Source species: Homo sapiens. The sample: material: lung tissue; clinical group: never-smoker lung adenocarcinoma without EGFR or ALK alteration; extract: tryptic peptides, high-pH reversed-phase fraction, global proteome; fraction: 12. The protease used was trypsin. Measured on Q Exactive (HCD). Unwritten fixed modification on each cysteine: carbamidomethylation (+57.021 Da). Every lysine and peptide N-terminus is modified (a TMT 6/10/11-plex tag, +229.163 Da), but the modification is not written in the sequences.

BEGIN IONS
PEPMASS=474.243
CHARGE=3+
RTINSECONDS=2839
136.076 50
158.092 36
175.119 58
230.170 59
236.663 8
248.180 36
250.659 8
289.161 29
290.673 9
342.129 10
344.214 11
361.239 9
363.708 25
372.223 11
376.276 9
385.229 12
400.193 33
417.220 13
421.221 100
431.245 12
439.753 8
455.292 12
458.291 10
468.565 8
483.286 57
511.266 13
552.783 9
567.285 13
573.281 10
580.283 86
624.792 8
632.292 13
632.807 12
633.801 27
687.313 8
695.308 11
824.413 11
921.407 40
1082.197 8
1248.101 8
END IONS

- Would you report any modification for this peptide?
  No, none to report.

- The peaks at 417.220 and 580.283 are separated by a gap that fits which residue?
  The two peaks differ by 163.063; this matches tyrosine (Y), residue mass 163.063.

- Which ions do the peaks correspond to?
  * 136.076 = immonium Y
* 158.092 = y1-NH3
* 175.119 = y1
* 230.170 = tag ion
* 250.659 = b2(2+)
* 289.161 = y3
* 290.673 = b3-NH3(2+)
* 342.129 = internal PED
* 344.214 = b1
* 363.708 = b4(2+)
* 400.193 = y4-NH3
* 417.220 = y4
* 421.221 = b5(2+)
* 468.565 = prec-NH3(3+)
* 483.286 = b2-NH3
* 580.283 = y5
* 695.308 = y6
* 824.413 = b5-NH3
* 921.407 = y8

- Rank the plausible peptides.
  NRPEDYQGGR
Estimated probability: 99%

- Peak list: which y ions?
  y1, y3, y4, y5, y6 and y8.

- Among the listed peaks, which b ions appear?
  b1, b2, b4 and b5.

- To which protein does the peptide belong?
  Protein disulfide-isomerase A6 (PDIA6, Q15084), residues 109 to 118.

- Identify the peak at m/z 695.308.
  At m/z 695.308 the ion is y6, which denotes the last 6 residues (DYQGGR), charge 1+.